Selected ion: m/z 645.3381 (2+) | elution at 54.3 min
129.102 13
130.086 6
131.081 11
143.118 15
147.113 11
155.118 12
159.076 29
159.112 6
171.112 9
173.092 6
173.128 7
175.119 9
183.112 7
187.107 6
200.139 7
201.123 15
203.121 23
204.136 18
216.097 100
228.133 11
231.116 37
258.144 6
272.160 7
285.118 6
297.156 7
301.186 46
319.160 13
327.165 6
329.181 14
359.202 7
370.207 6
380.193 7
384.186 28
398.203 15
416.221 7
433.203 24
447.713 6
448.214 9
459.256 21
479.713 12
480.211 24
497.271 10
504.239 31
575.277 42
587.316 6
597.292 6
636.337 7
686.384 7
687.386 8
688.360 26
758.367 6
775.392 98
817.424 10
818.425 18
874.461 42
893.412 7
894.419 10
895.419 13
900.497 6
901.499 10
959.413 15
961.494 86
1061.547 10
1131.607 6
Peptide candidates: {"TGGLSVSLAANDGK": "99%"}
Modifications: none | Elemental formula: C53H92N16O21 | Intensity explained: 67% | Cleavages seen: 12 of 13 | Organism: Marchantia polymorpha
Ions assigned:
- 216.10: b3
- 775.39: y8
- 961.49: y10
- 301.19: a4
- 874.46: y9
- 575.28: y6
- 504.24: y5
- 159.08: b2
- 688.36: y7
- 433.20: y4
- 204.14: y2
- 143.12: GL-CO internal
- 201.12: LS internal
- 398.20: b5-H2O
- 329.18: b4
- 129.10: y1-H2O
- 319.16: y3
- 228.13: GGL internal
- 131.08: a2
- 147.11: y1
- 497.27: b6-H2O
- 171.11: GL internal
- 272.16: SLA internal
- 183.11: LS-H2O internal
- 173.13: LS-CO internal
- 636.34: prec-H2O^2
- 758.37: y8-NH3
- 187.11: y2-NH3
- 1131.61: y12
- 258.14: GLS internal
- 370.21: LAAN internal
- 130.09: y1-NH3

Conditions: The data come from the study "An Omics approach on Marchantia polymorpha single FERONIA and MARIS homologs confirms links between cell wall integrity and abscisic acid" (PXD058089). Species sampled: Marchantia polymorpha. Experimental condition: run type: fraction series; material: thallus with rhizoids; pooled conditions: Tak-1, Tak-2, Mpfer-1, Mpmri-1; extract: strong cation exchange fractionation; fraction: SCX fraction 5. The digest was prepared with trypsin. Instrument: Q Exactive Plus; fragmentation: HCD.